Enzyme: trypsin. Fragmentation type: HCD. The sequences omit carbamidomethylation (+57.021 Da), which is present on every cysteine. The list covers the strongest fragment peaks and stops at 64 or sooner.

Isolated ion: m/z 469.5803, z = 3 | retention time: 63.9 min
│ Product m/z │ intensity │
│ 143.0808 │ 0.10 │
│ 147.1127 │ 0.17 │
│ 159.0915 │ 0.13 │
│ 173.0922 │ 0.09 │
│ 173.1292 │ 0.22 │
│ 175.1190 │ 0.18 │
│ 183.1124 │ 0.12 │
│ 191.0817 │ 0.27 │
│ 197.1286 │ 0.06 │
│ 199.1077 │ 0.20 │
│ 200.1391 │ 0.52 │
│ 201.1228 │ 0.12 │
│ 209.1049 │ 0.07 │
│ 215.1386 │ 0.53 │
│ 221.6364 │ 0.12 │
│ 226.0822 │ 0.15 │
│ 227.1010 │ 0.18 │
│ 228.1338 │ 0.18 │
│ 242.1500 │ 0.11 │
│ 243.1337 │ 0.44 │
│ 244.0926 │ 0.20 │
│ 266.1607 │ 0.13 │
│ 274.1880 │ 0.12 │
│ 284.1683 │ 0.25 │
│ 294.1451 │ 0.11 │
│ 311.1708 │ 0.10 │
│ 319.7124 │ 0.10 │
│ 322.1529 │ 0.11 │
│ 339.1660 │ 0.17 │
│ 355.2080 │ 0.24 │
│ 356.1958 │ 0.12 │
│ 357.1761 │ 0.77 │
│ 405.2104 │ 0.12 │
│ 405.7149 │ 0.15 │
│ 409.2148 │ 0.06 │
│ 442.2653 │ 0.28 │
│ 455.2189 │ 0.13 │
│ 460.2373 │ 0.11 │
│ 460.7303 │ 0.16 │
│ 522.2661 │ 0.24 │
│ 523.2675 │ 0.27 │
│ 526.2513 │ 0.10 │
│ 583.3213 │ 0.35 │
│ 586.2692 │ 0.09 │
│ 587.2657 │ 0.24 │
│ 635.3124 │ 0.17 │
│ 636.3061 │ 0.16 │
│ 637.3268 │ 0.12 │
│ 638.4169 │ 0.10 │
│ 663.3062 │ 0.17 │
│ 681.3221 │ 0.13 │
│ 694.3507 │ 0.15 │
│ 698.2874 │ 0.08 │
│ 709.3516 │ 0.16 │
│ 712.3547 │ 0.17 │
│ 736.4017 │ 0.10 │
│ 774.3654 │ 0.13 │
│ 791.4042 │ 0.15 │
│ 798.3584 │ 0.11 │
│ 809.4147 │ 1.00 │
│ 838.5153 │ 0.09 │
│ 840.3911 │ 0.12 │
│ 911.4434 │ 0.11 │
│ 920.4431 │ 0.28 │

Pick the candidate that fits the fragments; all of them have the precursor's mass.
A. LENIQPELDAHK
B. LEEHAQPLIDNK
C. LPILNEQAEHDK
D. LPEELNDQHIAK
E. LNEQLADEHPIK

Answer: A, LENIQPELDAHK. How many b and y ions match? 9 for A, 2 for B, 1 for C, 2 for D and 5 for E.

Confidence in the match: almost certain, 99%
Annotation:
  147.1127 y1
  284.1683 y2
  355.2080 y3
  583.3213 y5
  712.3547 y6
  809.4147 y7
  405.2104 y7++
  243.1337 b2
  357.1761 b3
  266.1607 y2-H2O
  694.3507 y6-H2O
  791.4042 y7-H2O
  920.4431 y8-NH3
  460.2373 y8-H2O++
  460.7303 y8-NH3++
  339.1660 b3-H2O
  215.1386 a2
  199.1077 int(PE-CO)
  200.1391 int(NI-CO)
  209.1049 int(AH)
  226.0822 int(EN-H2O)
  227.1010 int(PE)
  228.1338 int(NI)
  242.1500 int(IQ)
  244.0926 int(EN)
  526.2513 int(PELDA)
  663.3062 int(PELDAH)